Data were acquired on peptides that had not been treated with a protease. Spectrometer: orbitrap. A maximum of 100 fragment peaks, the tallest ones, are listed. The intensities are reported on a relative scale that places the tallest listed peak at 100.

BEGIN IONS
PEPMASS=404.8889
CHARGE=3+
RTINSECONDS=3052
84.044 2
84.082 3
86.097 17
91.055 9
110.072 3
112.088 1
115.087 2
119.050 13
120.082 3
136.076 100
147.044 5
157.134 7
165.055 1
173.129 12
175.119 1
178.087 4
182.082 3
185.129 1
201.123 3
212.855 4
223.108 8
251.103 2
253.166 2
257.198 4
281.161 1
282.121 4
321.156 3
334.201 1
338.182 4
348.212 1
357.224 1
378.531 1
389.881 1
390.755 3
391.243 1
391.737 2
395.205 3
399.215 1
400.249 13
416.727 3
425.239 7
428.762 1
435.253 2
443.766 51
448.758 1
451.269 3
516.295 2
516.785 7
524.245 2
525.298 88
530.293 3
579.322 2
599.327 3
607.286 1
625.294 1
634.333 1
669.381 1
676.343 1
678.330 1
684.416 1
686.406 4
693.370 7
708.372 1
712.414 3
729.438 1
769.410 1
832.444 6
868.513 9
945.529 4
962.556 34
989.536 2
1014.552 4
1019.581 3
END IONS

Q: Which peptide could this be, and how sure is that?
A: YSIRNQLRY
Reliability: very high

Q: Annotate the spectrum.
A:
182.082: y1+
338.182: y2+
451.269: y3+
579.322: y4+
693.370: y5+
425.239: y6++
962.556: y7+
525.298: y8++
251.103: b2+
634.333: b5+
516.295: b8++
321.156: y2-NH3+
676.343: y5-NH3+
832.444: y6-NH3+
416.727: y6-NH3++
945.529: y7-NH3+
516.785: y8-NH3++
1014.552: b8-NH3+
223.108: a2+
399.215: p-NH3+++
173.129: int SI-CO
201.123: int SI
357.224: int SIR
84.044: imm. Q-NH3
86.097: imm. L/I
112.088: imm. R-NH3
136.076: imm. Y

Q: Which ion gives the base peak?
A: For m/z 136.076, the assignment is imm. Y: the immonium ion of tyrosine.

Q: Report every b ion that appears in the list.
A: b2, b5 and b8.

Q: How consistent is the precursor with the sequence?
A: The error is +3.1 ppm, given a calculated m/z of 404.8876.

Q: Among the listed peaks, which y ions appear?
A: y1, y2, y3, y4, y5, y6, y7 and y8.